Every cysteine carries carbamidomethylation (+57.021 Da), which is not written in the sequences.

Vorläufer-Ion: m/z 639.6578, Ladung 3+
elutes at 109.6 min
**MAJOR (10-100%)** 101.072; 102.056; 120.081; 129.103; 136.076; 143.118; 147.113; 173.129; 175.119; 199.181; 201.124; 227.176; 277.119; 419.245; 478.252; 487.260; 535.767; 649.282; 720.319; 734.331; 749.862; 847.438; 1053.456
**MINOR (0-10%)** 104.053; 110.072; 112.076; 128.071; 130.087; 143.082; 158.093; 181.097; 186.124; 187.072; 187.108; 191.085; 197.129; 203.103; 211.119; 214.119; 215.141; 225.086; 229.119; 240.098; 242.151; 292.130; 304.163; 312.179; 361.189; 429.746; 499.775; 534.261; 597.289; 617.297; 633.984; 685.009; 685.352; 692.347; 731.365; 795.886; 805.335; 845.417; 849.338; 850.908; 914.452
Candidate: ARVEVERDN(deam)LAEDIMR - 99%
PTMs: deamidation on N9 | Molecular formula: C78H133N25O29S | Theoretical neutral mass: 1915.9422 Da | From protein: Vimentin (VIM, P08670) | Residues: 169-184 | Residues the ladder does not order: A1-R2, V5-E6, R7-D8, L10-E12, I14-M15
Peak identities:
imm E 102.056
imm M 104.053
y1-NH3 158.093
y1 175.119
b2-NH3 211.119
y3 419.245
b8(2+) 478.252
b9(2+) 535.767
y10(2+) 617.297
parent-NH3(3+) 633.984
b12(2+) 692.347
y12(2+) 731.365
b13(2+) 749.862
y13(2+) 795.886
y14(2+) 845.417
y7 847.438
y15-H2O(2+) 914.452

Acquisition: Source organism: Homo sapiens. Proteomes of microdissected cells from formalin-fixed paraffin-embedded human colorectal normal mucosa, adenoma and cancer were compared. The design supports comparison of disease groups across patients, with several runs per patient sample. Experimental condition: material: colorectal tissue, microdissected cells (FFPE); clinical group: adenoma. The protease here was trypsin. The peptide ions were fragmented by HCD.